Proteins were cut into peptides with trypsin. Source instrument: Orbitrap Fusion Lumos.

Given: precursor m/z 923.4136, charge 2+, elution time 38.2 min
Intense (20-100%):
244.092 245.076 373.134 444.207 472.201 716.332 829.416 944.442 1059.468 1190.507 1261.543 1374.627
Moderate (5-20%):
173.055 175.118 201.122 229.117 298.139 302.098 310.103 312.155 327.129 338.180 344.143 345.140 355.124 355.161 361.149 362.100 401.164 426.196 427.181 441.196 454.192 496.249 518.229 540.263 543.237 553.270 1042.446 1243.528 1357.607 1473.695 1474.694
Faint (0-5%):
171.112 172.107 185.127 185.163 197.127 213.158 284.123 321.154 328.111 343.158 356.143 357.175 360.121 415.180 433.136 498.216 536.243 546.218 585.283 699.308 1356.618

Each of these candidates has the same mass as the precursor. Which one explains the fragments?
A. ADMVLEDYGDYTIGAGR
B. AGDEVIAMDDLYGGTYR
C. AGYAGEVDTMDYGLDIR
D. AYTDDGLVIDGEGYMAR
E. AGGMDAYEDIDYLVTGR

AGDEVIAMDDLYGGTYR, option B. Match counts for b and y ions: 1 for A, 16 for B, 1 for C, 2 for D and 1 for E.

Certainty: 99%
Explained peaks: 175.118 is y1 | 338.180 is y2 | 496.249 is y4 | 553.270 is y5 | 716.332 is y6 | 829.416 is y7 | 944.442 is y8 | 1059.468 is y9 | 1190.507 is y10 | 1261.543 is y11 | 1374.627 is y12 | 1473.695 is y13 | 244.092 is b3 | 373.134 is b4 | 472.201 is b5 | 585.283 is b6 | 321.154 is y2-NH3 | 536.243 is y5-NH3 | 699.308 is y6-NH3 | 1042.446 is y9-NH3 | 1243.528 is y11-H2O | 1356.618 is y12-H2O | 1357.607 is y12-NH3 | 355.124 is b4-H2O | 454.192 is b5-H2O | 345.140 is a4 | 444.207 is a5 | 173.055 is int. GD | 185.127 is int. IA | 185.163 is int. VI-CO | 201.122 is int. EV-CO | 213.158 is int. VI | 229.117 is int. EV | 245.076 is int. DE | 302.098 is int. GDE | 344.143 is int. DEV | 362.100 is int. MDD | 401.164 is int. GDEV | 433.136 is int. AMDD | 1474.694 is y13 iso1